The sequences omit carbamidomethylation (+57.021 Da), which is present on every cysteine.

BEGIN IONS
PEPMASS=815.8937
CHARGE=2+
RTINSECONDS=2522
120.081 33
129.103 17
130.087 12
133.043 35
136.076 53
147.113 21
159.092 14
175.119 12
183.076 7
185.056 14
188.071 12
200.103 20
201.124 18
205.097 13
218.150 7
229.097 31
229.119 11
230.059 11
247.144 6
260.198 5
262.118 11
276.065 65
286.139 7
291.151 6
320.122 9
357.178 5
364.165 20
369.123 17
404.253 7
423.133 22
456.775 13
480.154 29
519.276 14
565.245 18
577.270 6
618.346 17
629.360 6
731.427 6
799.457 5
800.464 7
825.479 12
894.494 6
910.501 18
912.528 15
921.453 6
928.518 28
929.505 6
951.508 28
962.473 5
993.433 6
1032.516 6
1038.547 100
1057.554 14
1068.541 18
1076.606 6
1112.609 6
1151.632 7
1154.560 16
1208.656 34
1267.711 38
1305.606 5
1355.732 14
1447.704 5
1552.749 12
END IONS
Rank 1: CDFGISGYLVDSVAK 0.99
Mods: only the fixed ones
Monoisotopic mass: 1629.7709 Da
Precursor mass error: +1.2 ppm
Matched intensity: 54%
Neutral mass: 1629.773 Da
Residues whose order the peaks leave open: C1-D2, S12-V13
Matched peaks:
120.081 F immonium
129.103 y1-H2O
130.087 y1-NH3
133.043 a1
136.076 Y immonium
147.113 y1
201.124 y2-NH3
205.097 FG internal
218.150 y2
276.065 b2
320.122 DFG internal
404.253 y4
423.133 b3
480.154 b4
519.276 y5
618.346 y6
731.427 y7
894.494 y8
951.508 y9
1038.547 y10
1151.632 y11
1208.656 y12
1355.732 y13

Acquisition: Taxon: Homo sapiens. The sample: run type: fraction series; strain: Hep3B; material: cells; health: hepatocellular carcinoma; method: Q Exactive, data-dependent LC-MS/MS; fraction: fraction 10. Fragmented by HCD.